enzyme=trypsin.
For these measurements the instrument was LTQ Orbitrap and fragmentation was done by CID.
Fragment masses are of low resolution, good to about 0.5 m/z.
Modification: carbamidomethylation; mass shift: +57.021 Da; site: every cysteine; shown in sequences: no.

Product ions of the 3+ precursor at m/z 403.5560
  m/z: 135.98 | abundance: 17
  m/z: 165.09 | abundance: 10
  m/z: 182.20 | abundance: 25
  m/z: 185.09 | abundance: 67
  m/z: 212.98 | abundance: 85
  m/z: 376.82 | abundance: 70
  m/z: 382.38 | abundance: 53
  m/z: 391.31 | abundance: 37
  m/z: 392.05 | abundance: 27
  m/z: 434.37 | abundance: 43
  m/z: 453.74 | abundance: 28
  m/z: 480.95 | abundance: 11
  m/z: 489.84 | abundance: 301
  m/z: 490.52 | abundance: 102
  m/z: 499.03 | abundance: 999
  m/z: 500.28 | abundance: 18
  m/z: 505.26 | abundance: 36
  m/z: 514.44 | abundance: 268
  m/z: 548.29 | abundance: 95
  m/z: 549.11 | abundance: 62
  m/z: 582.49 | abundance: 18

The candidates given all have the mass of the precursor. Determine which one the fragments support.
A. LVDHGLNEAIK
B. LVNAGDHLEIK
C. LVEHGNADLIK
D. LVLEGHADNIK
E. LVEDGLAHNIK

It is E, LVEDGLAHNIK. The b and y ion matches total 3 for A, 3 for B, 4 for C, 3 for D and 7 for E.

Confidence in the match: 90%
Explained peaks: 212.98 b2, 376.82 y7^2, 434.37 y8^2, 489.84 y9-18^2, 499.03 y9^2, 514.44 b5, 548.29 y10^2, 582.49 y5